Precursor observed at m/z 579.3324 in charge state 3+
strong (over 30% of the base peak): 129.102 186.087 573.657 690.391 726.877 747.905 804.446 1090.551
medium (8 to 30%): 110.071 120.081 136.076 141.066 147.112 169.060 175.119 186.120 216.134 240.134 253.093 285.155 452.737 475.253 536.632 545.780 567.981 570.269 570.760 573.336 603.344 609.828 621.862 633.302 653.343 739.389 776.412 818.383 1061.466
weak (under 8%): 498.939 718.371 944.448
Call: KIDHAERVIEELKR
Match confidence: very likely
Molecular formula: C75H130N24O23
Calculated monoisotopic mass: 1734.9741 Da
Share of listed intensity explained: 33%
Bonds covered: 5 of 13
Protein match: Uncharacterized protein (Amuc_0364, B2UMZ7)
Position in protein: 327-340
Taxon: Akkermansia muciniphila
Neutral mass: 1734.975 Da
Order not fixed by the main ion series: A5-K13
Fragment assignments: 110.07 [immonium H], 175.12 [y1], 498.94 [y12+++], 536.63 [y13+++], 573.66 [parent-NH3+++], 621.86 [y10++], 690.39 [y11++], 739.39 [y12-NH3++], 747.91 [y12++], 804.45 [y13++]
Likely interfering peptide: ANVFSKPDFQKEAQK, charge 3, m/z 579.64; its peaks: 147.11 [y1], 186.09 [b2], 285.16 [b3], 475.25 [y4], 603.34 [y5], 1090.55 [y9]

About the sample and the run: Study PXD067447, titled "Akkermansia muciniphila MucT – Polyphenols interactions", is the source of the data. Sample from Akkermansia muciniphila ATCC BAA-835. Proteins were cut into peptides with trypsin. Spectra were recorded on Orbitrap Exploris 480 using HCD fragmentation.